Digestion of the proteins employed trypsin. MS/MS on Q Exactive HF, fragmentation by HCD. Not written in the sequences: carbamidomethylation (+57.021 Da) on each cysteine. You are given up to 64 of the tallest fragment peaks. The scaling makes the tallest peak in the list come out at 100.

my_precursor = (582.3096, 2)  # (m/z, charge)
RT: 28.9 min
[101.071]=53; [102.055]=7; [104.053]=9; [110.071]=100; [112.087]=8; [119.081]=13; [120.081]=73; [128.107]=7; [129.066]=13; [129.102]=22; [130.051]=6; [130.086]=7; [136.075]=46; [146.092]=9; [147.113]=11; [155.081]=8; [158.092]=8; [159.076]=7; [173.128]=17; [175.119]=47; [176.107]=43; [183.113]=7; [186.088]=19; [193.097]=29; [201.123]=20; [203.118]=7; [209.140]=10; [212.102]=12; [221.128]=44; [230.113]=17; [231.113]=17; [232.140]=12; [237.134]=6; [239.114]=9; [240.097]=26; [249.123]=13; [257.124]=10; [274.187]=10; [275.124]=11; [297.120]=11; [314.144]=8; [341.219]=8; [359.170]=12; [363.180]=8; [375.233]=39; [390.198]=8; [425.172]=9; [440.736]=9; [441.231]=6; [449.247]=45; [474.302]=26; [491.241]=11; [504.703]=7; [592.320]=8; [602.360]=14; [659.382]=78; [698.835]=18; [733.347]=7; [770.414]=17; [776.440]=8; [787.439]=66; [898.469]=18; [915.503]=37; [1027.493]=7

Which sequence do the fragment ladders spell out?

The 2+ precursor at m/z 582.3096 corresponds to a neutral mass of 1162.605 Da.

y ladder from the C-terminus, baseline water + proton = 19.018:
y1 175.119: +156.101 = R
y2 274.187: +99.068 = V
y3 375.233: +101.046 = T
y4 474.302: +99.069 = V
y5 602.360: +128.058 = Q
y6 659.382: +57.022 = G
y7 787.439: +128.057 = Q
y8 915.503: +128.064 = Q
From the last y ion to the whole peptide (MH+): 248.11 = a gap that may be F + T (this step gives no order)

The steps fix <248.11>QQGQVTVR, where a mass stands for residues that they leave open.

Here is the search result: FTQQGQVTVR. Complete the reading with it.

The gap of 248.11 is FT, calculated 248.116.
Peptide mass: 1162.609 Da (calculated).

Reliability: 99%
Ions assigned: 175.119 -> y1; 274.187 -> y2; 375.233 -> y3; 474.302 -> y4; 602.360 -> y5; 659.382 -> y6; 787.439 -> y7; 915.503 -> y8; 249.123 -> b2; 158.092 -> y1-NH3; 770.414 -> y7-NH3; 898.469 -> y8-NH3; 449.247 -> y8-H2O++; 231.113 -> b2-H2O; 359.170 -> b3-H2O; 221.128 -> a2; 173.128 -> int VT-CO; 183.113 -> int VT-H2O; 186.088 -> int QG; 201.123 -> int VT; 212.102 -> int TQ-H2O; 230.113 -> int TQ; 257.124 -> int QQ; 314.144 -> int QQG; 101.071 -> immonium Q; 112.087 -> immonium R-NH3; 120.081 -> immonium F